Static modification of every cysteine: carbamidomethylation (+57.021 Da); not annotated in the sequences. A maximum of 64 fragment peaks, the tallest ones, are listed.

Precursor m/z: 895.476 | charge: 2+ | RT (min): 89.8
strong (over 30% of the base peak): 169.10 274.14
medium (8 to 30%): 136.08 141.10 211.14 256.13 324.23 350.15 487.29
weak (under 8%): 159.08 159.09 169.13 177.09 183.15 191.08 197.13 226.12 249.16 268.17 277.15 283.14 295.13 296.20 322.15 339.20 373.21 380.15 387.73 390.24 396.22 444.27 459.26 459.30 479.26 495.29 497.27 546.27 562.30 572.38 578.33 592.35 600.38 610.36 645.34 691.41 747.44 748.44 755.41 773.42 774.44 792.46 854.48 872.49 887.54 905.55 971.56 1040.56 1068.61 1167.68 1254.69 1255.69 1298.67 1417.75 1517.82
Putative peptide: YWPVVGPQITLYVPAS (99%)
Explained intensity: 65%
Bond coverage: 8 of 15
Observed mass: 1788.937 Da
Cleavage: one end was not made by the enzyme
Peak annotations:
- Y immonium, 136.08
- internal-PA-CO, 141.10
- y(2)-H2O, 159.08
- W immonium, 159.09
- internal-PA, 169.10
- internal-PV-CO, 169.13
- y(2), 177.09
- internal-PV, 197.13
- internal-PQ, 226.12
- internal-LY-CO, 249.16
- y(3)-H2O, 256.13
- internal-VPA, 268.17
- y(3), 274.14
- internal-LY, 277.15
- internal-GPQ, 283.14
- internal-PVV, 296.20
- a(2), 322.15
- internal-PQI, 339.20
- b(2), 350.15
- y(4), 373.21
- internal-GPQI, 396.22
- b(4), 546.27
- internal-PVVGPQ, 578.33
- b(5), 645.34
- b(9), 1040.56
- b(11), 1254.69
- b(11) isotope, 1255.69
- b(12), 1417.75

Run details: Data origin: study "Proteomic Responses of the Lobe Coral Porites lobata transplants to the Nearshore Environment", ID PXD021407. The sample originates from Porites lobata. Sample details: material: coral fragment; extract: host S9 post-mitochondrial protein fraction, tryptic digest. Cleavage enzyme: trypsin. How were the spectra acquired? On Q Exactive, using HCD.